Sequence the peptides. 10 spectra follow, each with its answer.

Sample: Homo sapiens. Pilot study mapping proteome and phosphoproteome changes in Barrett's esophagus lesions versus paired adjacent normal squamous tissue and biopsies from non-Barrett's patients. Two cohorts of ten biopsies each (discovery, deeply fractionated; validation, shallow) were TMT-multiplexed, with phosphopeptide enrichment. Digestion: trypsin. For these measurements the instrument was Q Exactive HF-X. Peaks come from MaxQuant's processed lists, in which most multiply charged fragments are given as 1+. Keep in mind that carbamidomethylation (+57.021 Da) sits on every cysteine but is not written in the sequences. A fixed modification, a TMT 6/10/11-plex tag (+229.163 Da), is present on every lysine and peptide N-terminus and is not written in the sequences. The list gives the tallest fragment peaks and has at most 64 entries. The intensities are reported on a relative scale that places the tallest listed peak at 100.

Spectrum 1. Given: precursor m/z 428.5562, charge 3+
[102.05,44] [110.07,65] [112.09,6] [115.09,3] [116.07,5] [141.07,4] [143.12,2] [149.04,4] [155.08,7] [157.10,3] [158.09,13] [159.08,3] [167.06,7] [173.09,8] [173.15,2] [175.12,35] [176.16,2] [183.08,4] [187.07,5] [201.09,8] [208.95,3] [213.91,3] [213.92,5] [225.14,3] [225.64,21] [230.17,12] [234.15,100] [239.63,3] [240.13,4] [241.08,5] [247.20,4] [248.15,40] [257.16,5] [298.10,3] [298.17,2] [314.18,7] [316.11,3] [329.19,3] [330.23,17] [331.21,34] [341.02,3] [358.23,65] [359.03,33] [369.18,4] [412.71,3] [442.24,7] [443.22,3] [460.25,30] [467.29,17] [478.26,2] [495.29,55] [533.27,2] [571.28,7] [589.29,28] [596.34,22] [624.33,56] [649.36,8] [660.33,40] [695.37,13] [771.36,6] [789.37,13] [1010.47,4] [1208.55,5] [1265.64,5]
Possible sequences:
1) QHEAEEGVR [99%]
Error: -0.1 ppm
Intensity explained: 73%
From protein: Plectin (PLEC, Q15149)
Residues: 2696-2704
Protein's organism: Homo sapiens
Observed mass: 1282.647 Da
Annotated peaks: 102.05 immonium E, 110.07 immonium H, 112.09 immonium R-NH3, 157.10 int(GV), 158.09 y1-NH3, 159.08 int(EG-CO), 173.09 int(EA-CO), 175.12 y1, 183.08 int(EA-H2O), 187.07 int(EG), 201.09 int(EA), 230.17 cleaved tag, 239.63 b2-NH3++, 248.15 b2++, 257.16 y2-NH3, 298.10 int(EEG-H2O), 314.18 y3-NH3, 316.11 int(EEG), 330.23 a1, 331.21 y3, 358.23 b1, 412.71 b5++, 442.24 y4-H2O, 443.22 y4-NH3, 460.25 y4, 467.29 a2, 478.26 b2-NH3, 495.29 b2, 571.28 y5-H2O, 589.29 y5, 596.34 a3, 624.33 b3, 660.33 y6, 695.37 b4, 771.36 y7-H2O, 789.37 y7, 1010.47 b7

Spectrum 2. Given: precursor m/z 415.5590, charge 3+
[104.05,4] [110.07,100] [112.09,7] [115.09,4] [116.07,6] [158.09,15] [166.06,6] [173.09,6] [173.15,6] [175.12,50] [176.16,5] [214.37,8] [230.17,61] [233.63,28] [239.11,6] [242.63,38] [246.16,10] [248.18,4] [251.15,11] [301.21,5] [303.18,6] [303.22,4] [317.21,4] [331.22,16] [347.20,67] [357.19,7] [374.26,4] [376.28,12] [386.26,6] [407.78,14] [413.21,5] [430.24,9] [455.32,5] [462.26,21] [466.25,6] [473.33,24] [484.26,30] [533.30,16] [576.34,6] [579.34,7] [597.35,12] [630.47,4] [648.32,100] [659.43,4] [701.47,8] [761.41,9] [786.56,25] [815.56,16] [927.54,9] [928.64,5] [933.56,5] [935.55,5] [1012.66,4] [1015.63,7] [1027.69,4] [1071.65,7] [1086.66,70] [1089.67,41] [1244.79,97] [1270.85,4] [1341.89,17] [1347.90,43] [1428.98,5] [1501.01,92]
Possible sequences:
1) TMADLHTAR [99%]
Error: +0.5 ppm
Intensity explained: 50%
From protein: Tax1-binding protein 1 (TAX1BP1, Q86VP1)
Residues: 387-395
Protein's organism: Homo sapiens
Observed mass: 1243.655 Da
Annotated peaks: 104.05 immonium M, 110.07 immonium H, 112.09 immonium R-NH3, 158.09 y1-NH3, 173.09 int(TA), 175.12 y1, 230.17 cleaved tag, 233.63 y4-H2O++, 239.11 int(HT), 242.63 y4++, 246.16 y2, 251.15 int(LH), 303.22 a1, 331.22 b1, 347.20 y3, 462.26 b2, 466.25 y4-H2O, 484.26 y4, 533.30 b3, 579.34 y5-H2O, 597.35 y5, 648.32 b4, 761.41 b5

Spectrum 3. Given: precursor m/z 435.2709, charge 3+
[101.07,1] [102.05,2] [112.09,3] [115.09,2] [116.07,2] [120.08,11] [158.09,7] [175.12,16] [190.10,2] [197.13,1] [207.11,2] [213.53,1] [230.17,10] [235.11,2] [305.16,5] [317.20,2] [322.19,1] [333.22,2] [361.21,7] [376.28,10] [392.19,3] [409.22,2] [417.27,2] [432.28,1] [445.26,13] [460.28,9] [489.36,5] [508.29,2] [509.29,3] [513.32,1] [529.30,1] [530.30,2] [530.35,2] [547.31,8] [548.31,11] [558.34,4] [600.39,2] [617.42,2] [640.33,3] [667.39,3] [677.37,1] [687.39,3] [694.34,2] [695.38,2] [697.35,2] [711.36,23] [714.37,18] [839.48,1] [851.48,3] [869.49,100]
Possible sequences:
1) SQIEQLK [90%]
Error: -0.3 ppm
Intensity explained: 18%
From protein: Kinectin (KTN1, Q86UP2)
Residues: 975-981
Protein's organism: Homo sapiens
Observed mass: 1302.791 Da
Annotated peaks: 101.07 immonium Q, 102.05 immonium E, 230.17 cleaved tag, 317.20 b1, 376.28 y1, 417.27 a2, 445.26 b2, 489.36 y2, 530.35 a3, 558.34 b3, 600.39 y3-NH3, 617.42 y3, 687.39 b4

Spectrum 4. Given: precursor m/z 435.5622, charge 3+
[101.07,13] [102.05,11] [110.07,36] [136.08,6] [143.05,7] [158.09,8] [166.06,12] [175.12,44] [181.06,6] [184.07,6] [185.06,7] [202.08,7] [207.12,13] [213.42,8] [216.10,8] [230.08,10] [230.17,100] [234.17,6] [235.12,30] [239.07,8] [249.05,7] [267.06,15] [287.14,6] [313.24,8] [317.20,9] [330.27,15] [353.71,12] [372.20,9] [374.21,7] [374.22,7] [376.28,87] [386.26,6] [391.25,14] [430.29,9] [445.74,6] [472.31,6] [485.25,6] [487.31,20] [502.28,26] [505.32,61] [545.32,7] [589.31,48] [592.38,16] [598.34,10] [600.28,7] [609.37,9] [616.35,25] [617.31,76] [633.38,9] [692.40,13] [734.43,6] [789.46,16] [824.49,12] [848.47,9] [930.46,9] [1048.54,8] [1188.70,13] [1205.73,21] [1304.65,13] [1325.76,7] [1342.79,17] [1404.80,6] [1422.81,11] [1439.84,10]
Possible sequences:
1) SGQDVSQAQR [99%]
Error: -2.7 ppm
Intensity explained: 33%
Observed mass: 1303.665 Da
Annotated peaks: 101.07 immonium Q, 158.09 y1-NH3, 175.12 y1, 230.17 cleaved tag, 317.20 b1, 374.21 y3, 374.22 b2, 502.28 b3, 589.31 y5, 600.28 b4-NH3, 617.31 b4

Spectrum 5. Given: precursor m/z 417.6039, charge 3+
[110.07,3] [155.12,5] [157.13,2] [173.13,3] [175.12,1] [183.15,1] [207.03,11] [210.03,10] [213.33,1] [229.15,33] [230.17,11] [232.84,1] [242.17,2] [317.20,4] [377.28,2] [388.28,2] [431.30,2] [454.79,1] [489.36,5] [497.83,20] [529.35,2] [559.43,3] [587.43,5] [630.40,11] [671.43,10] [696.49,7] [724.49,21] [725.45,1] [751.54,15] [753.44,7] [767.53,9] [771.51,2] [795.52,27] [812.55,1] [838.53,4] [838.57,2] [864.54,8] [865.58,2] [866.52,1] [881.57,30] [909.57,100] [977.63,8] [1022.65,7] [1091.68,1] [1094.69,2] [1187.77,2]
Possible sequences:
1) KHANIPL [90%]
Error: -1.1 ppm
Intensity explained: 63%
From protein: Propionyl-CoA carboxylase beta chain, mitochondrial (PCCB, P05166)
Residues: 533-539
Protein's organism: Homo sapiens
Observed mass: 1249.790 Da
Annotated peaks: 110.07 immonium H, 229.15 y2, 230.17 cleaved tag, 559.43 a1, 587.43 b1, 696.49 a2, 724.49 b2, 767.53 a3, 795.52 b3, 881.57 a4, 909.57 b4, 1022.65 b5

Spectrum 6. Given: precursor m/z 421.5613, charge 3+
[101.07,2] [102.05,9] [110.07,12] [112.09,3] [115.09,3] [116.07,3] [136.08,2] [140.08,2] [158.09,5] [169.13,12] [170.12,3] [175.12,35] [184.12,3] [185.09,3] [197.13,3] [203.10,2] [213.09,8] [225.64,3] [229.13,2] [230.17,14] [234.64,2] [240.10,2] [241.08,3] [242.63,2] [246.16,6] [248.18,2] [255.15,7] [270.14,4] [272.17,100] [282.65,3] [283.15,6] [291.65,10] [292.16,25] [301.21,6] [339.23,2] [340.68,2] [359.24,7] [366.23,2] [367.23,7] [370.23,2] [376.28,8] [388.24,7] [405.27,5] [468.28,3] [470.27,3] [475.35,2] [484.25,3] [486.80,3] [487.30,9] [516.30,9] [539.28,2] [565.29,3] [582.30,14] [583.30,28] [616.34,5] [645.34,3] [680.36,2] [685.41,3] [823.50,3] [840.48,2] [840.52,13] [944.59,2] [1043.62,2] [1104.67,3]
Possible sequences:
1) HTDPVPDPR [99%]
Error: +0.2 ppm
Intensity explained: 62%
From protein: Sarcoplasmic/endoplasmic reticulum calcium ATPase 2 (ATP2A2, P16615)
Residues: 190-198
Protein's organism: Homo sapiens
Observed mass: 1261.662 Da
Annotated peaks: 110.07 immonium H, 112.09 immonium R-NH3, 158.09 y1-NH3, 169.13 int(PV-CO), 175.12 y1, 184.12 b1++, 185.09 int(DP-CO), 197.13 int(PV), 213.09 int(DP), 225.64 b2-H2O++, 230.17 cleaved tag, 234.64 b2++, 242.63 y4++, 255.15 y2-NH3, 272.17 y2, 283.15 b3-H2O++, 292.16 b3++, 339.23 a1, 340.68 b4++, 367.23 b1, 468.28 b2, 484.25 y4, 565.29 b3-H2O, 583.30 b3

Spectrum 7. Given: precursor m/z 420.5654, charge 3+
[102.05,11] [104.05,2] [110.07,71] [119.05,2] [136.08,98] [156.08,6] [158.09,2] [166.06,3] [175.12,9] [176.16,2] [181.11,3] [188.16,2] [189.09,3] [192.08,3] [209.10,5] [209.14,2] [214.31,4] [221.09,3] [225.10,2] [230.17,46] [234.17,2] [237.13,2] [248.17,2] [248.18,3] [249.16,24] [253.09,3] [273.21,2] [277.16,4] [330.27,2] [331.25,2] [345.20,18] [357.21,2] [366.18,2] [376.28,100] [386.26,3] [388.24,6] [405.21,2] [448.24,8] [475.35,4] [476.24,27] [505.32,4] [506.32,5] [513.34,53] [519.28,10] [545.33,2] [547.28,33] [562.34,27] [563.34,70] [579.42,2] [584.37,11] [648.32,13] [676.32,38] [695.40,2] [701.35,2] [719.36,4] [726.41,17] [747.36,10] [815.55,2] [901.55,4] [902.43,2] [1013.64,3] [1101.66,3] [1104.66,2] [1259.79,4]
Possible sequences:
1) DMAEAHK [99%]
Error: -0.1 ppm
Intensity explained: 57%
From protein: 26S proteasome non-ATPase regulatory subunit 9 (PSMD9, O00233)
Residues: 111-117
Protein's organism: Homo sapiens
Observed mass: 1258.674 Da
Annotated peaks: 102.05 immonium E, 104.05 immonium M, 110.07 immonium H, 181.11 int(AH-CO), 209.10 int(AH), 230.17 cleaved tag, 345.20 b1, 357.21 y4++, 376.28 y1, 448.24 a2, 476.24 b2, 513.34 y2, 519.28 a3, 547.28 b3, 584.37 y3, 648.32 a4, 676.32 b4, 695.40 y4-H2O, 719.36 a5, 747.36 b5

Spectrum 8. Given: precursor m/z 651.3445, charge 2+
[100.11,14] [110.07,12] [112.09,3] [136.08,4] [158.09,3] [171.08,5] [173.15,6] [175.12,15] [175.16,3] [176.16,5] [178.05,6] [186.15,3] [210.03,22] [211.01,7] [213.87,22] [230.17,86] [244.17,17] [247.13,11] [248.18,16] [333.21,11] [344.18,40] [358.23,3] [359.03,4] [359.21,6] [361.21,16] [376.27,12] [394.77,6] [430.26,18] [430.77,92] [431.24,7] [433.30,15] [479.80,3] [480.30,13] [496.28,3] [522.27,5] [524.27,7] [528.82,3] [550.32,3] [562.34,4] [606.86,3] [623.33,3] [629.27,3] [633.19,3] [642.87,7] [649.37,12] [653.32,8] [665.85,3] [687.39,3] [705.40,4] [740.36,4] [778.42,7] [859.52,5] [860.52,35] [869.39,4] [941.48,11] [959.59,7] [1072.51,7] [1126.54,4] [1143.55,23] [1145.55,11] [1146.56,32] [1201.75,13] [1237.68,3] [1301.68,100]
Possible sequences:
1) MYESEGK [90%]
Error: +0.4 ppm
Intensity explained: 35%
From protein: Uveal autoantigen with coiled-coil domains and ankyrin repeats (UACA, Q9BZF9)
Residues: 506-512
Protein's organism: Homo sapiens
Observed mass: 1300.674 Da
Annotated peaks: 136.08 immonium Y, 230.17 cleaved tag, 333.21 a1, 361.21 b1, 376.27 y1, 433.30 y2, 496.28 a2, 524.27 b2, 562.34 y3, 649.37 y4, 653.32 b3, 778.42 y5, 869.39 b5, 941.48 y6, 1301.68 prec

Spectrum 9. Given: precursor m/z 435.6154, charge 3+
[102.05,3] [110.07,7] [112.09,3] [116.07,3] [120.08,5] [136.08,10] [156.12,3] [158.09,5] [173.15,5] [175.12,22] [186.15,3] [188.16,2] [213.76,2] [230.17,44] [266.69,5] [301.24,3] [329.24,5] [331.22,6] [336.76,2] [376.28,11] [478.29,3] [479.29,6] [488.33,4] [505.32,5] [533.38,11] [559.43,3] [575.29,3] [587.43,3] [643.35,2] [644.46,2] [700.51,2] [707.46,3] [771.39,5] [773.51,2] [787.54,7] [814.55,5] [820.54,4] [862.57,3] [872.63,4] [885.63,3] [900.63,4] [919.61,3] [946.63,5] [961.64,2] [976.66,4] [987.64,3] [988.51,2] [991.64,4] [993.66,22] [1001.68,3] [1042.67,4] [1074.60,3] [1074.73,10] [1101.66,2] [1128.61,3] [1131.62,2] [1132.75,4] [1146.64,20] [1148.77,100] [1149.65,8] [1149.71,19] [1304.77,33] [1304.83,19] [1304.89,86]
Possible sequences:
1) KISITER [90%]
Error: +1.1 ppm
Intensity explained: 20%
From protein: KN motif and ankyrin repeat domain-containing protein 2 (KANK2, Q63ZY3)
Residues: 404-410
Protein's organism: Homo sapiens
Observed mass: 1303.824 Da
Annotated peaks: 102.05 immonium E, 112.09 immonium R-NH3, 158.09 y1-NH3, 175.12 y1, 230.17 cleaved tag, 559.43 a1, 587.43 b1, 700.51 b2, 787.54 b3, 872.63 a4, 900.63 b4, 1001.68 b5, 1304.83 prec

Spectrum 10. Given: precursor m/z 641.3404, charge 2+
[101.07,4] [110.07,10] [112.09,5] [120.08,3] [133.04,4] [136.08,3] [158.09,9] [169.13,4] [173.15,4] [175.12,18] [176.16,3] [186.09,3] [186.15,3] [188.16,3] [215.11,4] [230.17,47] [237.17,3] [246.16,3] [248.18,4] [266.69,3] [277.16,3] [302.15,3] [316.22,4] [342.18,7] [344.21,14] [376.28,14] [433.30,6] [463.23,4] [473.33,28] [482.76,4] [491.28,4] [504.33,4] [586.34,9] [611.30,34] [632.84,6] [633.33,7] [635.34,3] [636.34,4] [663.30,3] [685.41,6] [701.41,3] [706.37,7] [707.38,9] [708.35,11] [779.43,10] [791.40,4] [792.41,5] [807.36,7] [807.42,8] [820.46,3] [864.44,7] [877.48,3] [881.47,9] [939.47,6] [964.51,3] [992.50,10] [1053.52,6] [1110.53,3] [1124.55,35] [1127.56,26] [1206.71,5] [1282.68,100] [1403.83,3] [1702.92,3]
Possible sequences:
1) NFGSALGSSGR [90%]
Error: -1.1 ppm
Intensity explained: 22%
From protein: Rho guanine nucleotide exchange factor 10-like protein (ARHGEF10L, Q9HCE6)
Residues: 1249-1259
Protein's organism: Homo sapiens
Observed mass: 1280.666 Da
Annotated peaks: 112.09 immonium R-NH3, 120.08 immonium F, 158.09 y1-NH3, 175.12 y1, 215.11 y2-NH3, 230.17 cleaved tag, 302.15 y3-NH3, 316.22 a1, 344.21 b1, 463.23 y5, 491.28 b2, 635.34 b4, 706.37 b5, 791.40 y9